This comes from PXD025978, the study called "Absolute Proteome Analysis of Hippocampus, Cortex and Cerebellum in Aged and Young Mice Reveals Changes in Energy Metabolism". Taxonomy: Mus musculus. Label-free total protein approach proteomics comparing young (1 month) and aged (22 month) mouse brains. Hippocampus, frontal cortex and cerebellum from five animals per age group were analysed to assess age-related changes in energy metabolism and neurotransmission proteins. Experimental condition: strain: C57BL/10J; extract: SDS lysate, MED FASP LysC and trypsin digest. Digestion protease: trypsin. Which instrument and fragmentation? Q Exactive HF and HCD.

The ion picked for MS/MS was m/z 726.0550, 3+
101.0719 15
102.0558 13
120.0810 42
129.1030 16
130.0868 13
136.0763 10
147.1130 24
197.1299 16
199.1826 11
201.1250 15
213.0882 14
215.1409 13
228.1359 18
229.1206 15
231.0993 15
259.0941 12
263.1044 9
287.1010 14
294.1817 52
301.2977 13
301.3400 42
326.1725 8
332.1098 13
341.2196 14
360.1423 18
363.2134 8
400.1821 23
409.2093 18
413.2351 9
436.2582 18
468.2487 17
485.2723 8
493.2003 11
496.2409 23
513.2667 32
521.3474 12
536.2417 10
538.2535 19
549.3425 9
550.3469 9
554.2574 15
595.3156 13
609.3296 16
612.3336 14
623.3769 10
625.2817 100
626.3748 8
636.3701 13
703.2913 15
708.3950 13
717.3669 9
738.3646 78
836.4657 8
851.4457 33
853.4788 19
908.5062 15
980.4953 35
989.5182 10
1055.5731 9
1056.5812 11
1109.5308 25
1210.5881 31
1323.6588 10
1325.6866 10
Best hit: IDGNLLVQLTEEILSEDFK
Confidence: fairly confident
Not ruled out: none found
Molecular formula: C97H158N22O34 | Monoisotopic mass: 2175.1311 Da | Error: +5.6 ppm | Intensity explained: 73% | Backbone bonds with an ion: 14 of 18 | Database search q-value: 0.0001 | Source protein: GRB2-associated and regulator of MAPK protein (Garem1, Q3UFT3) | Protein's organism: Mus musculus | Measured neutral mass: 2175.143 Da | Order not shown by the fragments: I1-D2, G3-N4, L6-Q8
Fragment annotation: 101.0719 imm. Q, 102.0558 imm. E, 120.0810 imm. F, 129.1030 y1-H2O, 130.0868 y1-NH3, 147.1130 y1, 197.1299 int LT-H2O, 201.1250 a2, 213.0882 int TE-H2O, 215.1409 int LT, 228.1359 int NL, 229.1206 b2, 231.0993 int TE, 259.0941 int EE, 263.1044 int DF, 287.1010 int DGN, 294.1817 y2, 332.1098 int SED, 341.2196 int NLL, 360.1423 int TEE, 400.1821 b4, 409.2093 y3, 485.2723 a5, 496.2409 b5-NH3, 513.2667 b5, 538.2535 y4, 609.3296 b6-NH3, 625.2817 y5, 708.3950 b7-NH3, 717.3669 y12-H2O++, 738.3646 y6, 836.4657 b8-NH3, 851.4457 y7, 853.4788 b8, 980.4953 y8, 1109.5308 y9, 1210.5881 y10, 1323.6588 y11, 1325.6866 b12